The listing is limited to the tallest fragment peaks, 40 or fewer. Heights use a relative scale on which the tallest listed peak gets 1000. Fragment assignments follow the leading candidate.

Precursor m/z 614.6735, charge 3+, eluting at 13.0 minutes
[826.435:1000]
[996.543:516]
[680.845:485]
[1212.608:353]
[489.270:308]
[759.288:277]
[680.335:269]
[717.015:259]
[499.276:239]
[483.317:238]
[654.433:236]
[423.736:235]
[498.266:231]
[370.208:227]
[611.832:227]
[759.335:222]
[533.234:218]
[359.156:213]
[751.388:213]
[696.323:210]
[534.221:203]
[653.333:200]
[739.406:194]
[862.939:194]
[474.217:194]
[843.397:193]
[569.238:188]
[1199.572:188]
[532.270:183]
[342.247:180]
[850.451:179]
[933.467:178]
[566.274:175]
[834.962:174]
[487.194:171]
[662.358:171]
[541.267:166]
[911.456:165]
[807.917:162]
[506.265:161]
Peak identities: 489.270 [y4] | 739.406 [y6 +HL] | 370.208 [y6^2+] | 826.435 [y7 +S] | 996.543 [y9 +GL] | 1212.608 [y11 +SE] | 680.335 [y12^2+ +F] | 751.388 [y14^2+ +AA] | 807.917 [y15^2+ +L] | 423.736 [b8^2+] | 611.832 [b12-H2O^2+]
Proposed sequence: KVLAAFSEGLSHLDNLK
Confidence: probable
Modified residues: none; Molecular formula: C83H136N22O25; Calculated monoisotopic mass: 1841.0047 Da; Cleavages seen: 8 of 16; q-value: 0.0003; Observed mass: 1840.999 Da; Order not shown by the fragments: K1-V2, S7-E8, G9-L10, H12-L13, D14-K17

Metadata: The peptides result from digestion with trypsin.